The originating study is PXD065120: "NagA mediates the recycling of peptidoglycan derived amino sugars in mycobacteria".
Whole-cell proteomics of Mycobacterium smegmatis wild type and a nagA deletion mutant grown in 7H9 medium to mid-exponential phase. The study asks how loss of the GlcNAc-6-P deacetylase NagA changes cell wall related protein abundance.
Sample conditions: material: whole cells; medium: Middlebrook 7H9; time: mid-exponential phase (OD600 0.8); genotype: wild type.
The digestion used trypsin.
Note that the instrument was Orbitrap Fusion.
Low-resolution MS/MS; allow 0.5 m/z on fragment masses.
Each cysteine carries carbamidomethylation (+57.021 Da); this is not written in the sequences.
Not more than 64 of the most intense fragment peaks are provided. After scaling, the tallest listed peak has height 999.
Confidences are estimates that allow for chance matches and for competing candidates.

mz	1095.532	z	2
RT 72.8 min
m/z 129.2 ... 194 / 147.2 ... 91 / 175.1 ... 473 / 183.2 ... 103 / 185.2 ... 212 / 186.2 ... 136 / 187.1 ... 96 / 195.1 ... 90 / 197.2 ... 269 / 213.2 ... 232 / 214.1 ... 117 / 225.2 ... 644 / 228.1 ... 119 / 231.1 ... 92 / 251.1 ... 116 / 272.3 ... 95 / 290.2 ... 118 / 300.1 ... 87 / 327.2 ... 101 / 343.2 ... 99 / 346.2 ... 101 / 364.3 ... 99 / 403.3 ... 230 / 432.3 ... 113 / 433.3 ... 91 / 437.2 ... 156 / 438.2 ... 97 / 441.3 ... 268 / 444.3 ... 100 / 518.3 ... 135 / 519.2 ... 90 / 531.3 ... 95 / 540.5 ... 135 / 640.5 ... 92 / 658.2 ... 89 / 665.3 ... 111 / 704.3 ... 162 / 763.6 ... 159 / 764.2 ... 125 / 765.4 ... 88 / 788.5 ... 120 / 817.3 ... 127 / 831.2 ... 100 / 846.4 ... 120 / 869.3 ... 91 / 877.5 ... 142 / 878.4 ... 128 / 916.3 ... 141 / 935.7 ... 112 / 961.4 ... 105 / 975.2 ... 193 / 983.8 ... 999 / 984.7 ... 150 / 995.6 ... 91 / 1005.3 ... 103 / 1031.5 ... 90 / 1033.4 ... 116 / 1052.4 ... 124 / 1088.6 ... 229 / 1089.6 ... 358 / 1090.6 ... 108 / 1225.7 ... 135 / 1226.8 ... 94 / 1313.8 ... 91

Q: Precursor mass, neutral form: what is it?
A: 2189.049 Da [(m/z − 1.00728) × 2].

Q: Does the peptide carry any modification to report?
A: None.

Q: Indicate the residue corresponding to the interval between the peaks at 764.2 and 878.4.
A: Gap 114.2: asparagine (N), residue mass 114.0.

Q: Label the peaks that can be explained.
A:
y1: 175.1
y2: 290.2
y3: 403.3
y4: 518.3
y5: 704.3
y6: 817.3
y8: 1031.5
y9: 1088.6
y10: 1225.7
y13^2: 763.6
y15^2: 877.5
y17^2: 983.8
b2: 225.2
b4: 437.2
b6: 665.3
b7: 764.2
b8: 878.4
a2: 197.2
y10+i: 1226.8

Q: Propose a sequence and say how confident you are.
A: SHPDLDVNSHGLTLWDLDR - confident, 99%

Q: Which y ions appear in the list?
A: y1, y2, y3, y4, y5, y6, y8, y9, y10, y13, y15 and y17.

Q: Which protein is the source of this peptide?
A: Multifunctional 2-oxoglutarate metabolism enzyme (kgd, A0R2B1), residues 399 to 417.

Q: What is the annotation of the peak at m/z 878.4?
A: Peak at m/z 878.4, assigned b8: the first 8 residues (SHPDLDVN), charge 1+.

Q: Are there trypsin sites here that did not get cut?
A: None.